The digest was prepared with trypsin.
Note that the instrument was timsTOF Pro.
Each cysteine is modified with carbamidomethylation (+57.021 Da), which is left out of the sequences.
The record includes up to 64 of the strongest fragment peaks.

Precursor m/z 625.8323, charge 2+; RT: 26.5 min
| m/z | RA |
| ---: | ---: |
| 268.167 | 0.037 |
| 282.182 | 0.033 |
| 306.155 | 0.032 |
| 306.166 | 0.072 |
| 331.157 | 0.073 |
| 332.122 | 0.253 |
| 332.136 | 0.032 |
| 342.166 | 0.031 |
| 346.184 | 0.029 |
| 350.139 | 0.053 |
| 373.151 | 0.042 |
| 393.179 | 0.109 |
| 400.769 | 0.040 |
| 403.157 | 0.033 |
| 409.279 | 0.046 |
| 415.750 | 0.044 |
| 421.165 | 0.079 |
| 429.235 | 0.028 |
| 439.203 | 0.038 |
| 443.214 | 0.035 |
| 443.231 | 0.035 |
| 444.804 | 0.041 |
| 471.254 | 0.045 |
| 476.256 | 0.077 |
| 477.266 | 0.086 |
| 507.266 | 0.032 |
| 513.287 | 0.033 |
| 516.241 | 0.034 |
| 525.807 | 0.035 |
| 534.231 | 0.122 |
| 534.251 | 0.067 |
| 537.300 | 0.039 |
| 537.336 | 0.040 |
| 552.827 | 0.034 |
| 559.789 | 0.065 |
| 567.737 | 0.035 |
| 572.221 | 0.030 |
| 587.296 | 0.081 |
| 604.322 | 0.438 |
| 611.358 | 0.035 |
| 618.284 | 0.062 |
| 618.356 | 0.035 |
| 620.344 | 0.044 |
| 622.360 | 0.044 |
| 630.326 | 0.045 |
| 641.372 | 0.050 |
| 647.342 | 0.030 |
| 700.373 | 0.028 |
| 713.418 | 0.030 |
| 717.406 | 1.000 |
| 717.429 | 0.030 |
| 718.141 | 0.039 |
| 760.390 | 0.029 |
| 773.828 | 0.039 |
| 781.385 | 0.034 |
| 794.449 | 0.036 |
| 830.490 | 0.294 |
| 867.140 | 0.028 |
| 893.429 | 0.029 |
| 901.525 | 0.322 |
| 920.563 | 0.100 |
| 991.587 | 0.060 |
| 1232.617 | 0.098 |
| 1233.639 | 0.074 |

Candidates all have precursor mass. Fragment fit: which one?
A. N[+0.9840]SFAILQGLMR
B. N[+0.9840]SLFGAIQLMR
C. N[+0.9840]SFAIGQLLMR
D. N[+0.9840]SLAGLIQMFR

Answer: A

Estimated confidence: 0.98
Peak assignments:
y2+	306.16
b3-H2O+	332.12
b3+	350.14
b4-H2O+	403.16
y7++	415.75
b4+	421.17
y4+	476.26
b5-H2O+	516.24
b5+	534.25
y5-NH3+	587.30
y5+	604.32
b6-NH3+	630.33
b6+	647.34
y6-NH3+	700.37
y6+	717.41
y7+	830.49
y8+	901.53